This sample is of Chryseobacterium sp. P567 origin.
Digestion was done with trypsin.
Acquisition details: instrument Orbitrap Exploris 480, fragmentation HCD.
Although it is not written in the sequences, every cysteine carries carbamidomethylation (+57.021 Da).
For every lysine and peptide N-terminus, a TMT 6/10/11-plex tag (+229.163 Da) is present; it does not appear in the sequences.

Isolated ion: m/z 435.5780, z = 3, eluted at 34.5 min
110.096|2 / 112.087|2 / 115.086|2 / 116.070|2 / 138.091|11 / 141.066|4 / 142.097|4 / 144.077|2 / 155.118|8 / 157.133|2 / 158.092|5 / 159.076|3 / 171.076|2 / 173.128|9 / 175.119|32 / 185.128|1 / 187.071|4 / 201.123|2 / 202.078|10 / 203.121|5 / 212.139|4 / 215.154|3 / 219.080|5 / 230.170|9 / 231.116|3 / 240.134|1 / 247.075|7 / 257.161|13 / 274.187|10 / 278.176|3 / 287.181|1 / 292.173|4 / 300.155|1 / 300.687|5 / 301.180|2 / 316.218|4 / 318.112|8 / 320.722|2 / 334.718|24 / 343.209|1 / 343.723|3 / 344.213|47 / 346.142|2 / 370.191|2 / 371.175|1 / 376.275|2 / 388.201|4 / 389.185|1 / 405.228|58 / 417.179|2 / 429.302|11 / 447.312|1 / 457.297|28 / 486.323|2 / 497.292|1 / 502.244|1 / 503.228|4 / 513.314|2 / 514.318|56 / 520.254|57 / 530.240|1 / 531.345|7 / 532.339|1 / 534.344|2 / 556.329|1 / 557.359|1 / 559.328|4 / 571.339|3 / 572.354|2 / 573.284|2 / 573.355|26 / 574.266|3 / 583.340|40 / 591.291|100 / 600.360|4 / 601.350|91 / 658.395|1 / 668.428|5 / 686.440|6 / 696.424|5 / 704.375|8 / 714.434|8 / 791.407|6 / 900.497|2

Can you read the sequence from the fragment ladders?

Precursor neutral mass is 1303.712 Da (m/z 435.5780, charge state 3+).

The y ions, taken from the C-terminus, build up from water plus a proton (19.018):
y1 175.119: +156.101 = R
y2 274.187: +99.068 = V
y3 405.228: +131.041 = M
y4 520.254: +115.026 = D
y5 591.291: +71.037 = A
y6 704.375: +113.084 = L/I
y7 791.407: +87.032 = S
Final y -> MH+: 513.31 = tentatively Q + R, after taking off the terminal +229.16, order unknown

In the b series, reading runs from the N-terminus and begins at a proton (1.007):
b1 344.213: +343.206 = N with the terminal +229.16
b2 457.297: +113.084 = L/I
b3 514.318: +57.021 = G
b4 601.350: +87.032 = S
b5 714.434: +113.084 = L/I
b(n) 900.497: +186.063 = tentatively W, or A + D, or E + G, order unknown
Interval from the last b ion to the full peptide (MH+ less H2O): 386.21 = residues not identified by this step

Answer: the peptide is NLGSIADMVR, with calculated mass 1303.712 Da. The masses do not tell L from I, so that choice is not read from the ladders.

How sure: 0.99
Interpreted peaks:
y5 591.291
b4 601.350
y3 405.228
y4 520.254
b3 514.318
b1 344.213
b4-18 583.340
y1 175.119
b2 457.297
a4 573.355
y2-17 257.161
a2 429.302
y2 274.187
internal-SI-28 173.128
intact tag 230.170
y6 704.375
b5 714.434
internal-ADM 318.112
internal-DM 247.075
a5 686.440
y7 791.407
internal-DM-28 219.080
b5-18 696.424
y1-17 158.092
internal-MV-28 203.121
y3-17 388.201
internal-AD 187.071
a1 316.218
y4-17 503.228
internal-AD-28 159.076
internal-MV 231.116
y5-17 574.266
internal-IA-28 157.133
imm R-17 112.087
internal-SI 201.123
y5-18 573.284
b7 900.497
internal-ADMV 417.179
internal-DMV 346.142
a3 486.323
b3-17 497.292
internal-IA 185.128
y4-18 502.244
internal-IAD 300.155